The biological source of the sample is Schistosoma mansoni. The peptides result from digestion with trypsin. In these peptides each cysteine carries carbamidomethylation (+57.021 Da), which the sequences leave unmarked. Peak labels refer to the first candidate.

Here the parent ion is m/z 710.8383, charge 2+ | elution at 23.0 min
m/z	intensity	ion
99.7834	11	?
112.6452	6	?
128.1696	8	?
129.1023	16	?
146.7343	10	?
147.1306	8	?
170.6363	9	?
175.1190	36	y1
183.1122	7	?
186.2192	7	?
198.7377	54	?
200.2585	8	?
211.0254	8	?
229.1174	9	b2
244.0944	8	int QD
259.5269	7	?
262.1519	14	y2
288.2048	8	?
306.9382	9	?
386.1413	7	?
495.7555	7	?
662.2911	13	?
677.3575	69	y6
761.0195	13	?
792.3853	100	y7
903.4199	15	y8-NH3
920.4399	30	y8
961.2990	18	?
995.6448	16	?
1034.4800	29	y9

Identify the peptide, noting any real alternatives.
IDGTNQDSSQISR [99%]

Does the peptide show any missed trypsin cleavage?
No site was missed.

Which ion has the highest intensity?
The signal at m/z 792.3853 corresponds to y7, namely the last 7 residues (DSSQISR), charge 1+.